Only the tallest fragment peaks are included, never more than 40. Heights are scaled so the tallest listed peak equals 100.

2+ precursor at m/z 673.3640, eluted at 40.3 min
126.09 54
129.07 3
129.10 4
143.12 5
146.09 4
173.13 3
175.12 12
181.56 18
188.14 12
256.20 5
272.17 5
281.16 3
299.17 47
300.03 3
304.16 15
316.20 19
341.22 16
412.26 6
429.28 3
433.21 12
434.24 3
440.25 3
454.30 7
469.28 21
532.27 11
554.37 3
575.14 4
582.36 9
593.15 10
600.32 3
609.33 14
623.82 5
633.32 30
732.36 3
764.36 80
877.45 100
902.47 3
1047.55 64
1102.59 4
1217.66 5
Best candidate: GAK[Acetyl]K[Acetyl]IMTVEER
Match confidence: 0.45
Also possible: GAK[Acetyl]K[Acetyl]LMTVEER (confidence 0.45)
What each peak is under the best match: 877.45 is y7 | 764.36 is y6 | 1047.55 is y8 | 126.09 is immonium K(ac)-NH3 | 299.17 is b3 | 633.32 is y5 | 469.28 is b4 | 341.22 is int. K[Acetyl]K[Acetyl] | 304.16 is y2 | 609.33 is y9 2+ | 175.12 is y1 | 433.21 is y3 | 532.27 is y4 | 582.36 is b5 | 454.30 is int. K[Acetyl]K[Acetyl]I | 412.26 is int. AK[Acetyl]K[Acetyl] | 143.12 is immonium K(ac) | 1217.66 is y9 | 600.32 is y9-H2O 2+ | 281.16 is b3-H2O | 129.07 is b2 | 554.37 is a5

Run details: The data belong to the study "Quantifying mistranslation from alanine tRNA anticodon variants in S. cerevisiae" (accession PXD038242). Sample source (organism): Saccharomyces cerevisiae. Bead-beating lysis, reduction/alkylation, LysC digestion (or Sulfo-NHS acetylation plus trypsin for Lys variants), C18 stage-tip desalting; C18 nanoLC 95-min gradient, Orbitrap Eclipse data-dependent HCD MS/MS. Conditions of this sample: material: cells; medium: medium lacking leucine and uracil. Cleavage enzyme: trypsin. Precursors were fragmented using HCD; instrument: Orbitrap Eclipse.